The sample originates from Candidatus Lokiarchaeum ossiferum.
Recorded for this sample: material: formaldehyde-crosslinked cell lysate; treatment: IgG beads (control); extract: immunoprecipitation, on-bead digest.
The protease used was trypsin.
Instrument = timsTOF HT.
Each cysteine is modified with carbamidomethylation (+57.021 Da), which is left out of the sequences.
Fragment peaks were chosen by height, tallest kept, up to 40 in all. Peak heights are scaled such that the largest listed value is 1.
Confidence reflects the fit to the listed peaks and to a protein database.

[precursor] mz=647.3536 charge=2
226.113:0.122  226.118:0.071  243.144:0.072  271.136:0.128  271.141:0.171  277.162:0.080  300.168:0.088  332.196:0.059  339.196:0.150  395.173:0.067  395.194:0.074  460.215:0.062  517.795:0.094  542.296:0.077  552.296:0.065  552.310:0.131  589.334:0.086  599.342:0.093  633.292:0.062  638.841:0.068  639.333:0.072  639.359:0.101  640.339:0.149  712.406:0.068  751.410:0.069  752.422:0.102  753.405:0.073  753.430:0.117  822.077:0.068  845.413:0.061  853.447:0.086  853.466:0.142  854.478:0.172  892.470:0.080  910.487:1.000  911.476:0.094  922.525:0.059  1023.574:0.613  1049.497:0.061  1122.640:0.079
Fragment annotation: 552.296 -> y4; 639.333 -> y5 +S; 752.422 -> y6 +I; 853.466 -> y7 +T; 910.487 -> y8 +G; 1023.574 -> y9 +L; 1122.640 -> y10 +V; 271.141 -> b3 +GNV; 542.296 -> b6 +LGT; 892.470 -> y8-H2O; 243.144 -> a3; 638.841 -> prec-NH3(2+)
Possible sequences: {"GNVLGTISYIEK": "99%"}
Molecular formula: C58H96N14O19
Error: -3.8 ppm
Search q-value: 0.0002
From protein: Nickel-responsive regulator (NEF87_003520, A0ABY6HUP2)
Protein positions: 68-79
Taxon: Candidatus Lokiarchaeum
Stretches of unproven order: G1-N2, Y9-K12